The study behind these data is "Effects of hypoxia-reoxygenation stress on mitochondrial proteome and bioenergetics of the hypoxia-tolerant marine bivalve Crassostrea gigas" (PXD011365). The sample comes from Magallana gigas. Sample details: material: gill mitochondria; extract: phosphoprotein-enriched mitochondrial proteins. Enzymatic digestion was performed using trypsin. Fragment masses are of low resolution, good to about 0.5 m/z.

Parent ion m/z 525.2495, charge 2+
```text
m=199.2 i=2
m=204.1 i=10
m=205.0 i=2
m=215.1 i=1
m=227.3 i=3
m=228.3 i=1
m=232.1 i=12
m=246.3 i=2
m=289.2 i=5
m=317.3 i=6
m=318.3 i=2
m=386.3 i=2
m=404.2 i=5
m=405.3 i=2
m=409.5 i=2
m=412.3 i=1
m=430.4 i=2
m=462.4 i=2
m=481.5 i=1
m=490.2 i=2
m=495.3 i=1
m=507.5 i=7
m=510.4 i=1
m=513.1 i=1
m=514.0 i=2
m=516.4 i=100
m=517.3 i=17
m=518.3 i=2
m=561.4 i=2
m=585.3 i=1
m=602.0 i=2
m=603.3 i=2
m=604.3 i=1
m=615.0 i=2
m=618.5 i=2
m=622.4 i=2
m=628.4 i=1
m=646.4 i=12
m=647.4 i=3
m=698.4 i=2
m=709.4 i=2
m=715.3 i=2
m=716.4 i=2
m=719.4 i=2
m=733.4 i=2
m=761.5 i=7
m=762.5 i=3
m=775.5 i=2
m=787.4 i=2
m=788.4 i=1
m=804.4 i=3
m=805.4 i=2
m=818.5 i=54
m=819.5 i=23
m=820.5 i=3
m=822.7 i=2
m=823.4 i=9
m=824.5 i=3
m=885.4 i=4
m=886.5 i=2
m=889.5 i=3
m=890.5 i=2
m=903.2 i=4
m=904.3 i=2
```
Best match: C[Carbamidomethyl]AGDESIAVK
Match confidence: 99%
Alternative assignments: n/a
Modified residues: carbamidomethylation on C1 | Molecular formula: C42H72N12O17S | Calculated mass: 1048.4859 Da | Precursor mass error: -1.4 ppm | Cleavages seen: 7 of 9 | Residues whose order the peaks leave open: E5-S6, V9-K10
Peak labels: 204.1 is a2, 232.1 is b2, 246.3 is y2, 289.2 is b3, 317.3 is y3, 404.2 is b4, 405.3 is b4 isotope, 430.4 is y4, 516.4 is p-H2O++, 646.4 is y6, 647.4 is y6 isotope, 761.5 is y7, 762.5 is y7 isotope, 804.4 is b8, 805.4 is b8 isotope, 818.5 is y8, 819.5 is y8 isotope, 885.4 is b9-H2O, 886.5 is b9-H2O isotope, 889.5 is y9, 890.5 is y9 isotope